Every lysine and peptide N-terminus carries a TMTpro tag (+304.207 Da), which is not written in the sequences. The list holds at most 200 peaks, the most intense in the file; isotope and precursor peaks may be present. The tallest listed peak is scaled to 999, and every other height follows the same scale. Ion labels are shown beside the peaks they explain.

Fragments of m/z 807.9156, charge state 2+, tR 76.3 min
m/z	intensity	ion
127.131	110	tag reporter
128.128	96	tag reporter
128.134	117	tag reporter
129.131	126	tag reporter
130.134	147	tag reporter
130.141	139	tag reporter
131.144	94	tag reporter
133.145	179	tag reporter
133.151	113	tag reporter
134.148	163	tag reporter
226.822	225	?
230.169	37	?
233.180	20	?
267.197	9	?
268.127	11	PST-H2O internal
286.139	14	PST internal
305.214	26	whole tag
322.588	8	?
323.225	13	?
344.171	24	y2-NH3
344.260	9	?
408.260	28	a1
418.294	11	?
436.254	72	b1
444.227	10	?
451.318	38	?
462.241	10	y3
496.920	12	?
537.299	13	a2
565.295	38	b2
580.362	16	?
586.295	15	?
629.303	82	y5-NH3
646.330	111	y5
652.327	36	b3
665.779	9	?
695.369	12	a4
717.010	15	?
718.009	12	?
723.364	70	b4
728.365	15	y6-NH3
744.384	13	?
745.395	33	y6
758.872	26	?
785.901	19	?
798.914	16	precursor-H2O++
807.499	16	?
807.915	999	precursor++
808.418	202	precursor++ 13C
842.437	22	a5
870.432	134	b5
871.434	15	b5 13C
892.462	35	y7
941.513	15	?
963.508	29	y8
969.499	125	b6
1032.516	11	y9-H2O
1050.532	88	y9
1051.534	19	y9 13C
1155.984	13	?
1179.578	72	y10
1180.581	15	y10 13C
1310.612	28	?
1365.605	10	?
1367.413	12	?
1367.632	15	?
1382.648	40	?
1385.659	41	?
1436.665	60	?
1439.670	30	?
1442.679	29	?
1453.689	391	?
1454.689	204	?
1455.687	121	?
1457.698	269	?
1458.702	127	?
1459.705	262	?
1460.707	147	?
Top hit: MESAFVPSTWR
Probability: 0.99
Other possibilities: none in contention
Elemental formula: C67[13C]7H112N16[15N]2O20S
Precursor error: -1.9 ppm
Explained intensity: 61%
Backbone bonds with an ion: 7 of 10
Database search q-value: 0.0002

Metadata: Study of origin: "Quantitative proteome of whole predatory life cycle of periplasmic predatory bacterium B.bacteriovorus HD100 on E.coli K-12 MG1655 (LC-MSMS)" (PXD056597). The biological material was derived from Bdellovibrio bacteriovorus HD100. The sample: strain: HD100 and K-12 MG1655; material: cell pellet; genotype: wild type; medium: Ca/HEPES buffer. The peptides result from digestion with trypsin. Data acquired on Orbitrap Fusion Lumos.